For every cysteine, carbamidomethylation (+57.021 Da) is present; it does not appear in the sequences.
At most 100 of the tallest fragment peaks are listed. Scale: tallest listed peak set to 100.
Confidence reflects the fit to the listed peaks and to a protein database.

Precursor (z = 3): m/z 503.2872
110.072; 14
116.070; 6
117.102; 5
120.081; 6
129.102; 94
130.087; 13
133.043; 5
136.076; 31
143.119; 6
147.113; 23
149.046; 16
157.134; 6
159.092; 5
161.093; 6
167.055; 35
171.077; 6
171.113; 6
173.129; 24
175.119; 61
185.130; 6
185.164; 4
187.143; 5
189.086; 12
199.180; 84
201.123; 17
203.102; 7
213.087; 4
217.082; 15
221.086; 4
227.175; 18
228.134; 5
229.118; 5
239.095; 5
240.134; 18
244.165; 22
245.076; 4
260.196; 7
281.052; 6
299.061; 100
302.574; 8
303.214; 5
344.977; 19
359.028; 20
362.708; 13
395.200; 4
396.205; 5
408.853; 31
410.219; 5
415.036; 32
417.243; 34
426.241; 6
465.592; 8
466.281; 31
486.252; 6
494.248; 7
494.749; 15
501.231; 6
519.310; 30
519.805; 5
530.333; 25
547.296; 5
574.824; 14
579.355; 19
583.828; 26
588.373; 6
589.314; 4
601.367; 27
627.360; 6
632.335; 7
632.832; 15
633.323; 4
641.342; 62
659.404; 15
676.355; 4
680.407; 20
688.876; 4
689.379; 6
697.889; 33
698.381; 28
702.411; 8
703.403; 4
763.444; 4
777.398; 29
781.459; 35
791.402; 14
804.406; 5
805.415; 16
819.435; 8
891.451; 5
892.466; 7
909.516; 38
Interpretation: LLDEKQTTIYKR
How sure: almost certain, 99%
PTMs: none
Calculated mass: 1506.8406 Da
Intensity explained: 37%
Bond coverage: 11 of 11
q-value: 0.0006
Measured neutral mass: 1506.840 Da
Order not fixed by the main ion series: none
Peak annotations:
a2	199.180
y10++	641.342
y1	175.119
y7	909.516
y6	781.459
y11++	697.889
y3	466.281
imm Y	136.076
y8++	519.310
y9++	583.828
y5	680.407
y4	579.355
b2	227.175
y10-NH3++	632.832
y9-H2O++	574.824
y11+++	465.592
y10-H2O++	632.335
internal-DEKQ	501.231
y11-NH3++	689.379
y2	303.214
y6-H2O	763.444
y11-H2O++	688.876

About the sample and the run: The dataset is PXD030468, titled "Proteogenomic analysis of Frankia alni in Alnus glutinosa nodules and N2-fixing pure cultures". Sample details: organism: Frankia alni; strain: ACN14a. Proteins were digested with trypsin. MS/MS acquired on Q Exactive HF.